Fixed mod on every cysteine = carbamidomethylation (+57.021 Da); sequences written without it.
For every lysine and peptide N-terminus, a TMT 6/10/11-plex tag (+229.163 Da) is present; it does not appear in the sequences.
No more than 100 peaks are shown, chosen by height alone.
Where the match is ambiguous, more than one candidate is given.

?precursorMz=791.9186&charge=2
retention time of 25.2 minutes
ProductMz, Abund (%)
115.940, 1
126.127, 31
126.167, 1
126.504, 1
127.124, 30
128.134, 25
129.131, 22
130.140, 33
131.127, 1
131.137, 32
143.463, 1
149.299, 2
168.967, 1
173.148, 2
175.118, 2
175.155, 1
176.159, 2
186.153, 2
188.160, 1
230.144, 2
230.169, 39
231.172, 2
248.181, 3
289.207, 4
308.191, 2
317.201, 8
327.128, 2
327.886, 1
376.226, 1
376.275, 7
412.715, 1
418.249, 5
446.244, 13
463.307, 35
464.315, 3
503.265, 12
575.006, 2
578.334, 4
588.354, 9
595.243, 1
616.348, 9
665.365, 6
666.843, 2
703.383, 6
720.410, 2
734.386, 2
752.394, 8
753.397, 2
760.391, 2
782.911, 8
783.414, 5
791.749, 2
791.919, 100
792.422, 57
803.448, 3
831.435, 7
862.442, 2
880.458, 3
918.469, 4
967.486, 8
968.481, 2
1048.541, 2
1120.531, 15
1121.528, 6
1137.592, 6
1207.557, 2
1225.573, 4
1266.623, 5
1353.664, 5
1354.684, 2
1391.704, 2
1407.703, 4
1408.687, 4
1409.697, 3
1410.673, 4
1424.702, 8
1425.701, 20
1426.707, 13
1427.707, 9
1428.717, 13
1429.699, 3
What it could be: {"SEGLSQSSDSK": "99%"}
Elemental formula: C59[13C]8H113N15[15N]2O26
Monoisotopic mass: 1581.8252 Da
Mass error: -1.6 ppm
Explained intensity: 80%
Bond coverage: 10 of 10
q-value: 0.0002
Neutral mass: 1581.823 Da
Residues the ladder does not order: none
Assignments:
  376.275 y1
  463.307 y2
  578.334 y3
  665.365 y4
  752.394 y5
  880.458 y6
  967.486 y7
  1137.592 y9
  1266.623 y10
  317.201 b1
  446.244 b2
  503.265 b3
  616.348 b4
  703.383 b5
  831.435 b6
  918.469 b7
  1120.531 b9
  1207.557 b10
  734.386 y5-H2O
  862.442 y6-H2O
  289.207 a1
  418.249 a2
  588.354 a4
  803.448 a6
  782.911 p-H2O^2
  791.919 p^2
  230.169 cleaved tag
  126.127 tag reporter
  127.124 tag reporter
  128.134 tag reporter
  129.131 tag reporter
  130.140 tag reporter
  131.137 tag reporter
  231.172 cleaved tag 13C
  753.397 y5 13C
  783.414 p-H2O^2 13C
  792.422 p^2 13C
  1121.528 b9 13C

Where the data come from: Species listed for the study: Homo sapiens and Mus musculus. Sample details: method: TMT isobaric labelling, high pH reversed-phase fractionation, nanoLC-MS/MS DDA; fraction: fraction 7. The sample was digested using trypsin. Fragmentation by HCD.